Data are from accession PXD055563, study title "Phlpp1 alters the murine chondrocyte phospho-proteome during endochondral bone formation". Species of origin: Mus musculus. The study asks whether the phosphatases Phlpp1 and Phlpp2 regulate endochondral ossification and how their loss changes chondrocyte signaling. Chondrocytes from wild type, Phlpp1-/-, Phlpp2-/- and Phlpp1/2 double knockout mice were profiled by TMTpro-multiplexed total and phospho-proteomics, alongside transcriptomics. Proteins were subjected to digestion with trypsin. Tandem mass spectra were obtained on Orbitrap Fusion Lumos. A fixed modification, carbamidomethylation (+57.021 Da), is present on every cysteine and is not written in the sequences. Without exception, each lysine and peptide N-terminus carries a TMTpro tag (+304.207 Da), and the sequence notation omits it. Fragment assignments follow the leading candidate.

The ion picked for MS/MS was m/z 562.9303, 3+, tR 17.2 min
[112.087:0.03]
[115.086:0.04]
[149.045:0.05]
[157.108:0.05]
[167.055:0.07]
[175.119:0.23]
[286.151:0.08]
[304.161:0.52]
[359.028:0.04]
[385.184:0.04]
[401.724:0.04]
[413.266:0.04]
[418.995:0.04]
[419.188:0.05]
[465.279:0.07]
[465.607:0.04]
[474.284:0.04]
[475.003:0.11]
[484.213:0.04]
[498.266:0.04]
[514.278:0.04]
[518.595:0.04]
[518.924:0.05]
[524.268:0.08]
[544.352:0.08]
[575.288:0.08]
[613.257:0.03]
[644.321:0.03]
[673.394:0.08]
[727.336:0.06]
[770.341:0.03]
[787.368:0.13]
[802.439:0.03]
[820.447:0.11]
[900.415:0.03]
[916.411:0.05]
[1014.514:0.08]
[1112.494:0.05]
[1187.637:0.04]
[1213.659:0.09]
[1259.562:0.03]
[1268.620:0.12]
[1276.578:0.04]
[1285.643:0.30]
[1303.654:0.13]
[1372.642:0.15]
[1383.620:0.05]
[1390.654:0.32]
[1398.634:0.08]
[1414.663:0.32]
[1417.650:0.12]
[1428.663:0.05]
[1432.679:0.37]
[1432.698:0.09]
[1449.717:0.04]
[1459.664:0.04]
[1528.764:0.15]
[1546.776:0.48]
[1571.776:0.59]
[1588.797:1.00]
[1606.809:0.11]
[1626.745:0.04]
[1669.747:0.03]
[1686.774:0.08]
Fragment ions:
  175.119 y1
  304.161 y2
  419.188 y3
  575.288 y4
  787.368 y6
  916.411 y7
  900.415 b4
  1112.494 b6
  1383.620 b8
  157.108 y1-18
  286.151 y2-18
  770.341 y6-17
  385.184 y6-18^2+
  544.352 b2-98
  673.394 b3-98
  802.439 b4-98
  401.724 b4-98^2+
  1014.514 b6-98
  1285.643 b8-98
  1686.774 p
  484.213 internal-PDRD
  613.257 internal-PDRDE
  112.087 immonium R-17
Best match: RT(ph)EEPDRDER
Confidence: almost certain, 99%
PTMs: phosphorylation on T2
Monoisotopic mass: 1685.7695 Da
Intensity explained: 28%
Protein match: Luc7-like protein 3 (Luc7l3, Q5SUF2)
Location: 237-246
Organism: Mus musculus
Observed mass: 1685.769 Da
Order taken from the database: R1-E3, P5-D6